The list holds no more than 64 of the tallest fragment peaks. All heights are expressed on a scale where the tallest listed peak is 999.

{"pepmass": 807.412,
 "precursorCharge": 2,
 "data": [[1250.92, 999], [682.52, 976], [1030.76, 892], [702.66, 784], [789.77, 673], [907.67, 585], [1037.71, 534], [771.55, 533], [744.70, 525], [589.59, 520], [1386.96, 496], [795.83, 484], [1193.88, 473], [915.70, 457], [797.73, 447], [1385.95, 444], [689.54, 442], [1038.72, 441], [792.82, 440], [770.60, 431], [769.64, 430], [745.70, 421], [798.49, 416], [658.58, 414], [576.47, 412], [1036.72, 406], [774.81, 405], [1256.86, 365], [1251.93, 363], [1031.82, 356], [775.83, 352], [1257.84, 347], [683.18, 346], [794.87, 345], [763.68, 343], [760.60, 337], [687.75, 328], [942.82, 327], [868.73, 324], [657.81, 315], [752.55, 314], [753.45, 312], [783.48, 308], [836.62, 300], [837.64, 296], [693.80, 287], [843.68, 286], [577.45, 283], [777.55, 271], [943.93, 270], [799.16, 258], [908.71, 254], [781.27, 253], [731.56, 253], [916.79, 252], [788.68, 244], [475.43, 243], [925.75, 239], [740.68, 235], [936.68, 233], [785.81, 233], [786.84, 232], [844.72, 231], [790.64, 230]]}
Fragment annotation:
- 475.43: y4
- 589.59: y5 +N
- 702.66: y6 +L
- 915.70: y8 +NV
- 1030.76: y9 +D
- 1193.88: y10 +Y
- 1250.92: y11 +G
- 916.79: y8 isotope
- 1031.82: y9 isotope
- 1251.93: y11 isotope
Putative peptide: YSIGYDNVLNSIQK
Confidence: 0.99
Modifications: none
Chemical formula: C72H112N18O24
Calculated mass: 1612.8097 Da
Share of listed intensity explained: 21%
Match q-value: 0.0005
Protein match: Protoporphyrinogen oxidase (SELMODRAFT_229034, D8SMN7)
Position in protein: 450-463
Organism: Selaginella moellendorffii
Order not shown by the fragments: Y1-I3, N7-V8, S11-K14

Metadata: This sample is of Selaginella moellendorffii origin. Experimental condition: run type: fraction series; material: green tissue; extract: native protein extract, size exclusion chromatography; fraction: SEC fraction 23. Proteolysis was carried out with trypsin. Which instrument? Orbitrap Fusion Lumos. Expect fragment mass errors of up to 0.5 m/z.